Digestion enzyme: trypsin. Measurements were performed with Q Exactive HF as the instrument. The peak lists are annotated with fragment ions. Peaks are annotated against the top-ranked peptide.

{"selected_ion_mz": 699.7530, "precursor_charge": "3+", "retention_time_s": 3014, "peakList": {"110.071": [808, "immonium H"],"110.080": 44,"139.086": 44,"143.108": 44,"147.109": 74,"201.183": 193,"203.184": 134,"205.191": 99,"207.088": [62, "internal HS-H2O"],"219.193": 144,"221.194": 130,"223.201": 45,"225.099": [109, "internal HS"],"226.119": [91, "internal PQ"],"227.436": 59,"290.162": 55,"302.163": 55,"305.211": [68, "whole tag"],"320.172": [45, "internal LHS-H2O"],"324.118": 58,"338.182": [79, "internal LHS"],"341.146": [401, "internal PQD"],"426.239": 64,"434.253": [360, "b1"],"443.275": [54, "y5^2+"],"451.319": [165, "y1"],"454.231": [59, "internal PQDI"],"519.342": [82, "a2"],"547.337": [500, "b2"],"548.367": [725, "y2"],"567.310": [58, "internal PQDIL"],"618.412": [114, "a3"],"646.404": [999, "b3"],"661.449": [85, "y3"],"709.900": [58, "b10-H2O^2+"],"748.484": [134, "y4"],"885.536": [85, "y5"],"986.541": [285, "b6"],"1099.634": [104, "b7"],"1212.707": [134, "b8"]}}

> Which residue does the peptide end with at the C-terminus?
Lysine (K)

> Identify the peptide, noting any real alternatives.
(itraq8)-ELVPQDILHSLPK(itraq8)
Estimated confidence: 99%

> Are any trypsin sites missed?
No missed sites.

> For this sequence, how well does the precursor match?
Compared with the calculated m/z (699.7558), the error amounts to -4.0 ppm.

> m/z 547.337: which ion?
The ion at m/z 547.337 is b2, corresponding to the first 2 residues (EL), charge 1+.